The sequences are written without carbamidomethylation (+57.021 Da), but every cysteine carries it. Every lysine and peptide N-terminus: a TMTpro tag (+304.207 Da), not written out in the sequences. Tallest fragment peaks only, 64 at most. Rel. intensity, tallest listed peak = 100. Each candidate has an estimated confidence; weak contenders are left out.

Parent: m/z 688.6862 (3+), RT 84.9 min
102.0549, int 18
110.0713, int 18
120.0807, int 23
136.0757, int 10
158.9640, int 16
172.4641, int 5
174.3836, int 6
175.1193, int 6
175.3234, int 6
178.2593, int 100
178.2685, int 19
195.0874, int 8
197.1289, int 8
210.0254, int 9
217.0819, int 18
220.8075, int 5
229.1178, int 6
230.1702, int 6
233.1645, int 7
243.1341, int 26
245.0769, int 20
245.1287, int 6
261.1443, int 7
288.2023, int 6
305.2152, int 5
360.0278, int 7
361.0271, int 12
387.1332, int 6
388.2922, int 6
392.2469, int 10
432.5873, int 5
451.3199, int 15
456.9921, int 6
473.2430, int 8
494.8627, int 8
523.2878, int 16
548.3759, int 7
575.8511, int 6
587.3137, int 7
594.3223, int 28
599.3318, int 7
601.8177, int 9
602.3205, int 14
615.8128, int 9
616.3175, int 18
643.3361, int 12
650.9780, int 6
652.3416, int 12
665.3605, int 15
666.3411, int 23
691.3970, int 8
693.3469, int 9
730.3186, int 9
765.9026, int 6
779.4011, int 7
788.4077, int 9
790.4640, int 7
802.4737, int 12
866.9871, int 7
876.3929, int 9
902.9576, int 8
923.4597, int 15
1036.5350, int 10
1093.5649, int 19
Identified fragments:
y(2)+ 261.1443
b(1)+ 392.2469
b(2)+ 523.2878
b(3)+ 594.3223
b(4)+ 665.3605
b(7)+ 923.4597
b(8)+ 1036.5350
b(9)+ 1093.5649
b(10)++ 615.8128
b(11)++ 666.3411
b(13)++ 788.4077
y(2)-H2O+ 243.1341
b(13)-H2O++ 779.4011
internal-PFLD 473.2430
immonium E 102.0549
immonium H 110.0713
immonium F 120.0807
tag ion 305.2152
Best match: SMAASGNLGHTPFLDEL [very high, 99%]
Formula: C84[13C]7H143N21[15N]2O29S | Theoretical neutral mass: 2063.0318 Da | Bonds covered: 11 of 16 | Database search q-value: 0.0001 | Organism: Mus musculus | Neutral mass: 2063.037 Da

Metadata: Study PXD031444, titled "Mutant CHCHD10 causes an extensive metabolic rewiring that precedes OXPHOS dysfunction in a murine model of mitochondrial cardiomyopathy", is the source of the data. Sample source (organism): Mus musculus. The sample: material: heart. Digestion was done with trypsin. Instrument and fragmentation method: Orbitrap Fusion Lumos, HCD.